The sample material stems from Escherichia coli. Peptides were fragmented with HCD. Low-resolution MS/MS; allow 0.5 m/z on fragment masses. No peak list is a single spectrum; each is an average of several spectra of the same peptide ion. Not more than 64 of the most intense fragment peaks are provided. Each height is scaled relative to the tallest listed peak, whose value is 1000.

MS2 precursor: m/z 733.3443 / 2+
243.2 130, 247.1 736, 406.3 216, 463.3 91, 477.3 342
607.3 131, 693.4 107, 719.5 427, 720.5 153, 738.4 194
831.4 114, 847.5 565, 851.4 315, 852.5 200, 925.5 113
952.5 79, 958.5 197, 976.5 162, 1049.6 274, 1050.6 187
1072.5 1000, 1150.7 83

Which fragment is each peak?
406.3 -> y3+ +C[+57.0215]VK, 477.3 -> y4+ +A, 719.5 -> y6+ +LE, 847.5 -> y7+ +Q, 1072.5 -> y9+ +PQ, 247.1 -> b2+ +MD, 958.5 -> y8-NH3+, 463.3 -> a4+, 720.5 -> y6+ 13C

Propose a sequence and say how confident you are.
* MDFPQQLEAC[+57.0215]VK (prob. 0.99)

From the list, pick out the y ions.
y3, y4, y6, y7 and y9.

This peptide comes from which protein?
Farnesyl diphosphate synthase (ispA, P22939), residues 1 to 12.

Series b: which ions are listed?
b2.